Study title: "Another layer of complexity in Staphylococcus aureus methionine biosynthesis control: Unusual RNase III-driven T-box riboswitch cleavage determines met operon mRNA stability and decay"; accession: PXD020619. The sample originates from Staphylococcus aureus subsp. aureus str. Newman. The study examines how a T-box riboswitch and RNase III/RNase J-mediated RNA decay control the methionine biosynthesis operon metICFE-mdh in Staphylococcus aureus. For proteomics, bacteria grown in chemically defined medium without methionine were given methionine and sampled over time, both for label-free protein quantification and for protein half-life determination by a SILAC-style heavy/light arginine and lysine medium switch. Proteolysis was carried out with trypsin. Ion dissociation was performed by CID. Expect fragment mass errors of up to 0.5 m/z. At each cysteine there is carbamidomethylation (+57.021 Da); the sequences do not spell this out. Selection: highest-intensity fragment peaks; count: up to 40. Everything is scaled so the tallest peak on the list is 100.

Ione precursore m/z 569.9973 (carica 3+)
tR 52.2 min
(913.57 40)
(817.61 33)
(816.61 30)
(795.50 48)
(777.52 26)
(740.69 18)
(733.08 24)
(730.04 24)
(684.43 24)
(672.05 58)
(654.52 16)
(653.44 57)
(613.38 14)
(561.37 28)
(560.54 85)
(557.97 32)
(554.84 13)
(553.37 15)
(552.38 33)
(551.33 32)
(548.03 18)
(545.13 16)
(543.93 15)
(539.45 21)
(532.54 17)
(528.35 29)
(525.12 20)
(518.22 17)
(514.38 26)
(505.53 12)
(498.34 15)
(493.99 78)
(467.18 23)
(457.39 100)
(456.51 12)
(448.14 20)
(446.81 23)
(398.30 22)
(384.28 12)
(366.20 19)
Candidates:
- LDHPK[+8.0142]PVPYSVAQIK[+8.0142], probability 99%
Modifications: a heavy SILAC label on K5 and a heavy SILAC label on K15 | Calculated monoisotopic mass: 1706.9690 Da | Share of listed intensity explained: 48% | Bonds covered: 5 of 14 | Protein: Uncharacterized protein (NWMN_1123, A0A0H3KFY5) | Residues: 213-227 | Taxon: Staphylococcus aureus | Measured neutral mass: 1706.970 Da
Matched peaks:
b(3)	366.20
b(7)++	398.30
b(8)++	446.81
y(8)++	457.39
y(13)+++	493.99
b(9)++	528.35
y(6)	653.44
y(6) iso1	654.52
y(12)++	672.05
y(13)++	740.69
b(14)++ or b(7)-H2O	777.52
b(7)	795.50
y(7)	816.61
y(8)	913.57